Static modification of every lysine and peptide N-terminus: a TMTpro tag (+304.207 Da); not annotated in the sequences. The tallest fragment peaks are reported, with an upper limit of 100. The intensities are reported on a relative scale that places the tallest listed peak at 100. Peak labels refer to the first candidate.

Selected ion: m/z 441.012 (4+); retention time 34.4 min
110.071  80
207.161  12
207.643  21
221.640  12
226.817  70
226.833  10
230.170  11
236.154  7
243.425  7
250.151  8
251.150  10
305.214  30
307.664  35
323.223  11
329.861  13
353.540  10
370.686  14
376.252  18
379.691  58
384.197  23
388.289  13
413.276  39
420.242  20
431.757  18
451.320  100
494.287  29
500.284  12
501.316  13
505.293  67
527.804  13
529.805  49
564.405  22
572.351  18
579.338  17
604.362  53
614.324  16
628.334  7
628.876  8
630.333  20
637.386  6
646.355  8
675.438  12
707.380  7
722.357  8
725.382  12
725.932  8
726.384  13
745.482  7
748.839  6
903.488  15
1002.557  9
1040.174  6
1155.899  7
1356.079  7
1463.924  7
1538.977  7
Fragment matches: {"110.071": "immonium H", "305.214": "whole tag", "329.861": "y6(3+)", "353.540": "y7(3+)", "376.252": "b1", "451.320": "y1", "494.287": "y6(2+)", "505.293": "b2", "529.805": "y7(2+)", "579.338": "y8(2+)", "604.362": "b3", "628.876": "y9(2+)", "637.386": "y3"}
Sequence: AEVVAHGRGEK (prob. 99%)
Modifications: only the fixed ones
Chemical formula: C64[13C]14H131N19[15N]4O22
Theoretical neutral mass: 1760.0190 Da
Cleavages seen: 7 of 10
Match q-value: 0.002
Observed mass: 1760.019 Da
Order taken from the database: H6-R8, G9-E10

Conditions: The protein sample was treated with trypsin for digestion. Spectra from Orbitrap Fusion Lumos.